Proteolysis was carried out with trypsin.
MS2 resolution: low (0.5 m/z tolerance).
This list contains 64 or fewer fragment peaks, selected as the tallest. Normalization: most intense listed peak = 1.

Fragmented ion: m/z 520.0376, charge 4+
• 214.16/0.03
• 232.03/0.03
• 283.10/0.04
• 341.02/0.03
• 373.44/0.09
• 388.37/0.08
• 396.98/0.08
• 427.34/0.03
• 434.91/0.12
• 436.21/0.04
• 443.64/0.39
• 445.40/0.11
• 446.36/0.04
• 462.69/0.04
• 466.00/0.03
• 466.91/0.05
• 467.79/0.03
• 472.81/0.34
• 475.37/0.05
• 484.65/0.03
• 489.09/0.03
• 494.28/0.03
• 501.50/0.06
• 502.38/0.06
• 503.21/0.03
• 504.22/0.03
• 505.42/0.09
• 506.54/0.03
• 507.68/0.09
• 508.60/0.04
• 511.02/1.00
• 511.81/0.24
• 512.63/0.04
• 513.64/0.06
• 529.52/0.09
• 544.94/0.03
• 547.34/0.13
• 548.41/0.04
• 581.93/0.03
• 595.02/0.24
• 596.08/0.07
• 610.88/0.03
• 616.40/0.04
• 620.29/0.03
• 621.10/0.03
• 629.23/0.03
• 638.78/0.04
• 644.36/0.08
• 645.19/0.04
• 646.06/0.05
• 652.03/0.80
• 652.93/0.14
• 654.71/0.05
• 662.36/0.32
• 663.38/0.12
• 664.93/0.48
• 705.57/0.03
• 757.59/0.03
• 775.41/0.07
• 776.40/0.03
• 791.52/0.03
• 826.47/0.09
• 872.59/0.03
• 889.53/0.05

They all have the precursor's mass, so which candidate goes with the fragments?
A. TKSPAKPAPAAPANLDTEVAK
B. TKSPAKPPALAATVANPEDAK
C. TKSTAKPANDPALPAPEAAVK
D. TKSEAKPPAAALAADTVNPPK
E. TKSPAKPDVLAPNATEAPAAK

Which one? A, TKSPAKPAPAAPANLDTEVAK. Matched b and y fragment ions: 21 for A, 11 for B, 6 for C, 13 for D and 5 for E.

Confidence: 0.99
Annotation:
373.44  b12 3+
434.91  b14 3+
445.40  y8 2+
472.81  b15 3+
511.02  b11 2+
529.52  y10 2+
547.34  y5
548.41  y5 13C
595.02  b13 2+
652.03  b14 2+
662.36  y6
663.38  y6 13C
775.41  y7
776.40  y7 13C
889.53  y8